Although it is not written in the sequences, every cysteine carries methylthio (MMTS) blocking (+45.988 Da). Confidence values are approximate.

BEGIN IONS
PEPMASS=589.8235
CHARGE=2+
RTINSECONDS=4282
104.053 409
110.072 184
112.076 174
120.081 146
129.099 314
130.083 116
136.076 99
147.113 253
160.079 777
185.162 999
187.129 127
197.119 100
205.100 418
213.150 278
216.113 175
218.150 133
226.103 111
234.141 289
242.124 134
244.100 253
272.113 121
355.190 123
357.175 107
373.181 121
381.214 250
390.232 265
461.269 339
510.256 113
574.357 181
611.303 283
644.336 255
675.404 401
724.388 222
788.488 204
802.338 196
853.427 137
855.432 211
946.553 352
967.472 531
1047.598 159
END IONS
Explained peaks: 147.11 is y1, 234.14 is y2, 390.23 is y4, 461.27 is y5, 574.36 is y6, 675.40 is y7, 788.49 is y8, 946.55 is y10, 1047.60 is y11, 205.10 is a2, 104.05 is imm M
Top hit: MTGTLTIAGVSK
Match confidence: confident, 99%
PTMs: none; Error: -4.4 ppm; Matched intensity: 33%; Neutral mass: 1177.632 Da; Order not fixed by the main ion series: G3-T4, G9-V10

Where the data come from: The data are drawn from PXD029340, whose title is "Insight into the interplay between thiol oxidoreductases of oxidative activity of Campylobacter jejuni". Sample species: Campylobacter jejuni subsp. jejuni 81116. The sample: strain: 81116; genome: CP000814; material: cells; extract: periplasmic proteins (osmotic shock, TCA precipitation); medium: BHI with 5% fetal bovine serum; time: 16-18 h; setting: microaerobic, 37 °C. Proteolysis: trypsin. Measured on Q Exactive.